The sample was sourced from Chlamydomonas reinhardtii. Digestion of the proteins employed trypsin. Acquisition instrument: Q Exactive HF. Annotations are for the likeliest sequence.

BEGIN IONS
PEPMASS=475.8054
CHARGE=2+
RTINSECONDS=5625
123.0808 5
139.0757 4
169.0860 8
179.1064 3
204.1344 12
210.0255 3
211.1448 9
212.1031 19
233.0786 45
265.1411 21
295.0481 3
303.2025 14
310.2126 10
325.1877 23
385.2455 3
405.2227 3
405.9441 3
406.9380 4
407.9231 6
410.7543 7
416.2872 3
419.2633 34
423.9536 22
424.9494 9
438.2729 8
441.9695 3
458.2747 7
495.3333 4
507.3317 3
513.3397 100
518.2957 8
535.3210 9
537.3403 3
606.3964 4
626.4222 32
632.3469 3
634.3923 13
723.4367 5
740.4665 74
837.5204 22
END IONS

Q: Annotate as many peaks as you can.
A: 204.1344 -> y2 | 303.2025 -> y3 | 416.2872 -> y4 | 513.3397 -> y5 | 626.4222 -> y6 | 740.4665 -> y7 | 837.5204 -> y8 | 419.2633 -> y8++ | 211.1448 -> b2 | 325.1877 -> b3 | 438.2729 -> b4 | 535.3210 -> b5 | 723.4367 -> y7-NH3 | 410.7543 -> y8-NH3++ | 518.2957 -> b5-NH3 | 507.3317 -> a5 | 212.1031 -> int(PN) | 310.2126 -> int(PLV) | 634.3923 -> int(PNLPLV)

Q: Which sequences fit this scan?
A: LPNLPLVGK (near certain, 99%)

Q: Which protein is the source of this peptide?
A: Uncharacterized protein (CHLRE_02g093650v5, A8I9I9), residues 113 to 121.